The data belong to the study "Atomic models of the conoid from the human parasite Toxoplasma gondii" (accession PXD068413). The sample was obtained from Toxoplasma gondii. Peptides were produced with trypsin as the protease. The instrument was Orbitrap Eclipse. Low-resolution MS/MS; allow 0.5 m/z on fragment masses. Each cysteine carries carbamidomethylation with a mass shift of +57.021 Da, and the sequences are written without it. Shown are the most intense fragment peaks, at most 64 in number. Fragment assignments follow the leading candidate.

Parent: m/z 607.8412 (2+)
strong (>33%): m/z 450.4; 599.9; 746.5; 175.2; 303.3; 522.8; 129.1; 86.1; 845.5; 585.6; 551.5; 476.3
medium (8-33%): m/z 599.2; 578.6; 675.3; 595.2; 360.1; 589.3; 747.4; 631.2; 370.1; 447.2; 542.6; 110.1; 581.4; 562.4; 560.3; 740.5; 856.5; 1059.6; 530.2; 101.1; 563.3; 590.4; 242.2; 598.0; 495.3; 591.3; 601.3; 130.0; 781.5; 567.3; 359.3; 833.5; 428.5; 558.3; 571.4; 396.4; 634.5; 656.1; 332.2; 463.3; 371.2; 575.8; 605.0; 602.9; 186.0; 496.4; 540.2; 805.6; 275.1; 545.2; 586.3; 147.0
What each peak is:
- 147.0: y1 +K
- 275.1: y2 +K
- 332.2: y3 +G
- 447.2: y4 +D
- 562.4: y5 +D
- 675.3: y6 +L
- 746.5: y7 +A
- 845.5: y8 +V
- 522.8: y10^2 +AQ
- 551.5: y11^2 +G
- 242.2: b3 +LGA
- 370.1: b4 +Q
- 540.2: b6 +VA
- 129.1: y1-H2O
- 545.2: y5-NH3
- 599.2: precursor-H2O^2
- 747.4: y7 M+1
Best candidate: LGAQVALDDGKK (firm)
Modifications: none
Elemental formula: C52H91N15O18
Calculated mass: 1213.6667 Da
Precursor error: +1.0 ppm
Bonds covered: 11 of 11
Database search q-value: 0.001
From protein: RSC6/BAF60A-like with A SWIB domain, related protein (TGME49_248120, S8G9L3)
Measured neutral mass: 1213.668 Da